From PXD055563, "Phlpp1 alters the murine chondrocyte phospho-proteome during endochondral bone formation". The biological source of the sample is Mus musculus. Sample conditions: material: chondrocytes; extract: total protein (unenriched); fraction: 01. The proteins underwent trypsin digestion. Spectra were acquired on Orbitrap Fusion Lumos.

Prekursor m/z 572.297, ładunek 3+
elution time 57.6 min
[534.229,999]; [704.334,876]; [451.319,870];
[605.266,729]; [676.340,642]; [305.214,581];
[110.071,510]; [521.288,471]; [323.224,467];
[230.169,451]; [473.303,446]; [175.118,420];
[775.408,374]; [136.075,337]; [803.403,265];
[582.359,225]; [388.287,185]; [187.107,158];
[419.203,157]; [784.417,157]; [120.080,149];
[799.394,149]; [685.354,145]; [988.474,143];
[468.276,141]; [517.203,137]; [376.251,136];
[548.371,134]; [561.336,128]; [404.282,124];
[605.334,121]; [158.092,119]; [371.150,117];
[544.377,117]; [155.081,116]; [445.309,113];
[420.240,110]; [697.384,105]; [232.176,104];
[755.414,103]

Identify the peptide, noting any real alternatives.
RFDDAVVQSDMK[+304.2071]
Conf.: 0.99

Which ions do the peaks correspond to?
534.229 = b4, 704.334 = b6, 451.319 = y1, 605.266 = b5, 676.340 = a6, 305.214 = tag ion, 775.408 = a7, 803.403 = b7, 582.359 = y2, 419.203 = b3, 784.417 = y4, 120.080 = imm. F, 517.203 = b4-NH3, 697.384 = y3

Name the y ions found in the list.
y1, y2, y3 and y4.

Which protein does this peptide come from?
Heat shock cognate 71 kDa protein (Hspa8, P63017), residues 77 to 88.